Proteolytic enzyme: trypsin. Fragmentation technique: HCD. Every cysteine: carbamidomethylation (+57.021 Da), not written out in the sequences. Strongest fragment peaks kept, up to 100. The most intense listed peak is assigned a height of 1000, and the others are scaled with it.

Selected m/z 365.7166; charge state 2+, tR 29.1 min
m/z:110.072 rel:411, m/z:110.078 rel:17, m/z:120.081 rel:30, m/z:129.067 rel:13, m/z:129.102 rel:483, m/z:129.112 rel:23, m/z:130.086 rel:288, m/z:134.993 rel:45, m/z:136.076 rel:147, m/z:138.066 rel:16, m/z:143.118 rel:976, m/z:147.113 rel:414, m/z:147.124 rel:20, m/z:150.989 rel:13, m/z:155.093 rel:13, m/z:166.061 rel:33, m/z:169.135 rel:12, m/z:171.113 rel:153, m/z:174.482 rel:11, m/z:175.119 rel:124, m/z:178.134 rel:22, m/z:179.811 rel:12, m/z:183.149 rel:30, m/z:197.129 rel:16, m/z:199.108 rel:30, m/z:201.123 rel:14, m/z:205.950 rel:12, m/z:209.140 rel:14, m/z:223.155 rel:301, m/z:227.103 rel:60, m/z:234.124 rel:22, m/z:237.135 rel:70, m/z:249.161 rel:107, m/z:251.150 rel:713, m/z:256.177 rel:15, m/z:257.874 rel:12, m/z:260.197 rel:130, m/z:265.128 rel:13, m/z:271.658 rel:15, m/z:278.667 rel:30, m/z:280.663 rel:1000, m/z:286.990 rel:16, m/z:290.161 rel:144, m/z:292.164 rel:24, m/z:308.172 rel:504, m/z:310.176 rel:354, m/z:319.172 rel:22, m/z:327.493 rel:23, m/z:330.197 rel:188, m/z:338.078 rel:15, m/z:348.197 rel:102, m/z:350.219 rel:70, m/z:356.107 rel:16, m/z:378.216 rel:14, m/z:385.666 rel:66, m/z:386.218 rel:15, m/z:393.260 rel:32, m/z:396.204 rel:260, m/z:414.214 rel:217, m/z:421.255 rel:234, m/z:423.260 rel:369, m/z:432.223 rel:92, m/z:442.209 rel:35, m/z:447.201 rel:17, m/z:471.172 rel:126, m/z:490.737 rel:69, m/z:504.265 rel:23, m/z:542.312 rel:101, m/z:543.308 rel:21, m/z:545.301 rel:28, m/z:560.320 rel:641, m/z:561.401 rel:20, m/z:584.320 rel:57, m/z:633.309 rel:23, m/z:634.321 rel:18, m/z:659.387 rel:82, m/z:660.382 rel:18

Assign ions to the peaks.
147.113 (y1 +K), 310.176 (y2 +Y), 423.260 (y3 +L), 560.320 (y4 +H), 280.663 (y4++), 659.387 (y5 +V), 330.197 (y5++), 171.113 (b2 +AV), 308.172 (b3 +H), 421.255 (b4 +L), 584.320 (b5 +Y), 129.102 (y1-H2O), 130.086 (y1-NH3), 292.164 (y2-H2O), 542.312 (y4-H2O), 290.161 (b3-H2O), 143.118 (a2), 393.260 (a4), 209.140 (VH-CO internal), 223.155 (HL-CO internal), 237.135 (VH internal), 251.150 (HL internal), 350.219 (VHL internal), 414.214 (HLY internal), 110.072 (Imm-H), 136.076 (Imm-Y)

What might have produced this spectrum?
AVHLYK - almost certain, 98%

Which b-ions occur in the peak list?
b2, b3, b4 and b5.

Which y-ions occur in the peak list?
y1, y2, y3, y4 and y5.

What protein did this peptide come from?
EKC/KEOPS complex subunit TPRKB (TPRKB, Q9Y3C4), residues 61 to 66.